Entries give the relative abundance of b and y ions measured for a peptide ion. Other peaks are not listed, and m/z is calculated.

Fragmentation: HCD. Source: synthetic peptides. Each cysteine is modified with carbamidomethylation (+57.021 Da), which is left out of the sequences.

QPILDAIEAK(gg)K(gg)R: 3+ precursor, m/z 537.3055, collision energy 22
• 175.1190 [40] [y1]
• 330.2010 [30] [y3^2+]
• 365.7196 [120] [y4^2+]
• 417.2568 [60] [y2]
• 430.2408 [140] [y5^2+]
• 486.7829 [100] [y6^2+]
• 522.3015 [400] [y7^2+]
• 579.8149 [1000] [y8^2+]
• 636.3569 [870] [y9^2+]
• 638.3508 [30] [b6]
• 659.3947 [50] [y3]
• 692.8990 [410] [y10^2+]
• 730.4318 [90] [y4]
• 859.4744 [90] [y5]

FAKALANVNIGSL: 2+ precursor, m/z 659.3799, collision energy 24
• 132.1019 [310] [y1]
• 219.1128 [80] [b2]
• 219.1339 [690] [y2]
• 276.1554 [580] [y3]
• 347.2078 [80] [b3]
• 389.2395 [350] [y4]
• 408.2423 [130] [b8^2+]
• 418.2449 [170] [b4]
• 465.2638 [770] [b9^2+]
• 503.2824 [340] [y5]
• 521.8058 [470] [b10^2+]
• 531.3289 [480] [b5]
• 550.3271 [280] [y11^2+]
• 593.8326 [330] [b12^2+]
• 602.3508 [450] [y6]
• 716.3937 [350] [y7]
• 787.4308 [200] [y8]
• 815.4774 [570] [b8]
• 900.5149 [50] [y9]
• 929.5203 [1000] [b9]
• 971.5520 [70] [y10]
• 1042.6044 [790] [b10]
• 1099.6470 [470] [y11]
• 1186.6578 [90] [b12]

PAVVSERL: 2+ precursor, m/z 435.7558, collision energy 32
• 132.1019 [40] [y1]
• 169.0972 [940] [b2]
• 268.1656 [270] [b3]
• 288.2030 [80] [y2]
• 367.2340 [20] [b4]
• 417.2456 [40] [y3]
• 504.2776 [440] [y4]
• 603.3461 [810] [y5]
• 702.4145 [990] [y6]
• 773.4516 [1000] [y7]

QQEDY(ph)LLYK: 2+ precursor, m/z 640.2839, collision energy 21
• 147.1128 [460] [y1]
• 257.1244 [200] [b2]
• 310.1761 [1000] [y2]
• 386.1670 [30] [b3]
• 423.2602 [470] [y3]
• 512.2253 [550] [y7^2+]
• 536.3442 [390] [y4]
• 576.2546 [150] [y8^2+]
• 779.3739 [400] [y5]
• 894.4009 [830] [y6]
• 970.3918 [40] [b7]
• 1023.4435 [650] [y7]
• 1133.4551 [40] [b8]

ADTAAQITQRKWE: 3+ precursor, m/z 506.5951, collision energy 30
• 187.0713 [65] [b2]
• 288.1190 [97] [b3]
• 334.1397 [194] [y2]
• 359.1561 [97] [b4]
• 424.2247 [65] [y6^2+]
• 462.2347 [65] [y3]
• 480.7667 [97] [y7^2+]
• 544.7960 [387] [y8^2+]
• 580.3146 [839] [y9^2+]
• 618.3358 [97] [y4]
• 671.3359 [65] [b7]
• 723.8704 [1000] [y12^2+]
• 746.3944 [129] [y5]
• 847.4421 [548] [y6]
• 960.5261 [323] [y7]
• 1088.5847 [129] [y8]
• 1159.6218 [32] [y9]

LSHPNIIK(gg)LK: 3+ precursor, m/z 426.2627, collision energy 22
• 147.1128 [40] [y1]
• 201.1234 [20] [b2]
• 251.6710 [10] [y3^2+]
• 260.1969 [140] [y2]
• 275.1426 [50] [b5^2+]
• 308.2130 [70] [y4^2+]
• 331.6847 [60] [b6^2+]
• 338.1823 [90] [b3]
• 364.7551 [10] [y5^2+]
• 388.2267 [40] [b7^2+]
• 470.3029 [170] [y7^2+]
• 502.3347 [1000] [y3]
• 509.2956 [50] [b8^2+]
• 538.8324 [50] [y8^2+]
• 549.2780 [260] [b5]
• 582.3484 [470] [y9^2+]
• 615.4188 [300] [y4]
• 662.3621 [600] [b6]
• 728.5029 [20] [y5]
• 775.4461 [40] [b7]
• 939.5986 [70] [y7]